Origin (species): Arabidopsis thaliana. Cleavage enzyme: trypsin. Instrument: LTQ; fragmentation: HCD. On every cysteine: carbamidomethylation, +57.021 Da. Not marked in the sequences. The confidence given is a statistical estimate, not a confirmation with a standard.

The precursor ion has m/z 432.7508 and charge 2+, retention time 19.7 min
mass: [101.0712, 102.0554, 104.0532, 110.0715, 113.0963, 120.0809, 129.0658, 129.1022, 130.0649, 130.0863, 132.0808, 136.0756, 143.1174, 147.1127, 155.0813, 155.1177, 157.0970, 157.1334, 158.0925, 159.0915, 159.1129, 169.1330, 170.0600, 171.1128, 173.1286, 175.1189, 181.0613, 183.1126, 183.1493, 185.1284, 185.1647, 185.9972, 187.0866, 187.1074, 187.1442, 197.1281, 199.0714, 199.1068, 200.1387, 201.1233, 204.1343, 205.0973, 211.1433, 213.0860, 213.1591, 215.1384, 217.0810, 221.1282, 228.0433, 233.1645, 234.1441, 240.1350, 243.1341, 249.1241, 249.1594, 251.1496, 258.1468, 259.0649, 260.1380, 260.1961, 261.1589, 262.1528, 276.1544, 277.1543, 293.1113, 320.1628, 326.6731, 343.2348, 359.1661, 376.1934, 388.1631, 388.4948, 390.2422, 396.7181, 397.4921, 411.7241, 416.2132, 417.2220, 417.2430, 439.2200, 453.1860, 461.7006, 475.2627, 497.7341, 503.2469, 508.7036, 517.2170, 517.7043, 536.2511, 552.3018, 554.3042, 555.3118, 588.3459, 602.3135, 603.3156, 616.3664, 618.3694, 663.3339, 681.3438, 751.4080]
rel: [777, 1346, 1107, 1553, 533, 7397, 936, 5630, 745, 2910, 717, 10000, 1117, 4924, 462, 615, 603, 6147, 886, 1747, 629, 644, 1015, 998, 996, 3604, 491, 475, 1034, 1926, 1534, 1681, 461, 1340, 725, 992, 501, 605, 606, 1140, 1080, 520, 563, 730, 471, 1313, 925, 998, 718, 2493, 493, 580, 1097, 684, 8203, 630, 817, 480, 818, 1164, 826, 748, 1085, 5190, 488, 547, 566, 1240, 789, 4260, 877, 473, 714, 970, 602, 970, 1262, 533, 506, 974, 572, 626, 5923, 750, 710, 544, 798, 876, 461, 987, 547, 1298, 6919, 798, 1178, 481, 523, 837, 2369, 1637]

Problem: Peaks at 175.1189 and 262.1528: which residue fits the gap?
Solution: A residue mass of 87.0320, that of serine (S), matches the observed gap of 87.0339.

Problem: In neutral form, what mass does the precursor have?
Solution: That works out to 863.487 Da: (m/z − 1.00728) × 2.

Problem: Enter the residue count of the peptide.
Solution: 8 amino acid residues.

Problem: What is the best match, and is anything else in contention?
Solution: LYIVGGSR - 99%

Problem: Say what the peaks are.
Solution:
m/z 136.0756: immonium Y
m/z 158.0925: y1-NH3
m/z 175.1189: y1
m/z 249.1594: a2
m/z 262.1528: y2
m/z 277.1543: b2
m/z 359.1661: y4-NH3
m/z 376.1934: y4
m/z 390.2422: b3
m/z 475.2627: y5
m/z 588.3459: y6
m/z 751.4080: y7

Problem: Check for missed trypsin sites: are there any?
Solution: Zero missed sites.